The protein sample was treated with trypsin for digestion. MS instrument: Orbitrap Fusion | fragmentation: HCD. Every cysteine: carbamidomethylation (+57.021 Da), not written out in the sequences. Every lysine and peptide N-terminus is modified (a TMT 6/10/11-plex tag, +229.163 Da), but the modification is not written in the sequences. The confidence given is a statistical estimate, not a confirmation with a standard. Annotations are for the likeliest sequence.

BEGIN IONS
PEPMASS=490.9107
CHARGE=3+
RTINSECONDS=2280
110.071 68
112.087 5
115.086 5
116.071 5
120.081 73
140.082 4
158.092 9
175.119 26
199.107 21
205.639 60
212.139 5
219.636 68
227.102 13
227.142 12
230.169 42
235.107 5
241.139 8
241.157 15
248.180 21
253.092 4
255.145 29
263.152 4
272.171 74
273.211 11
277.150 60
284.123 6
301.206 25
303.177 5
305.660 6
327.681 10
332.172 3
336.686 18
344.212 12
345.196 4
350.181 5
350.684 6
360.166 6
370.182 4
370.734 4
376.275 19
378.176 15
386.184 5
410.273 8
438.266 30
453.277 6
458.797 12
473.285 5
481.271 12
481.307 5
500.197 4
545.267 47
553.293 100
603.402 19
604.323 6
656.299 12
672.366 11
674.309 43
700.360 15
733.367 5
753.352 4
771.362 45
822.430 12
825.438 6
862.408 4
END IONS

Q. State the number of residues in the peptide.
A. 11 amino acid residues.

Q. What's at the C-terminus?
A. Arginine, symbol R.

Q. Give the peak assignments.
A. [(110.071, "H immonium"), (112.087, "R-17 immonium"), (120.081, "F immonium"), (158.092, "y1-17"), (175.119, "y1"), (199.107, "int(PE-28)"), (219.636, "b2^2+"), (227.102, "int(PE)"), (230.169, "whole tag"), (253.092, "int(HD)"), (255.145, "y2-17"), (272.171, "y2"), (273.211, "a1"), (277.150, "b3^2+"), (284.123, "int(PEG)"), (301.206, "b1"), (350.684, "b4^2+"), (386.184, "y7^2+"), (410.273, "a2"), (438.266, "b2"), (500.197, "int(PEGSE)"), (545.267, "y5"), (553.293, "b3"), (656.299, "y6-18"), (672.366, "a4"), (674.309, "y6"), (700.360, "b4"), (753.352, "y7-18"), (771.362, "y7")]

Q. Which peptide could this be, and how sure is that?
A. AHDFPEGSEPR
Estimated confidence: almost certain

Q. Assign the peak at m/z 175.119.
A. The ion observed at m/z 175.119 is y1. It represents the last residue (R), charge 1+.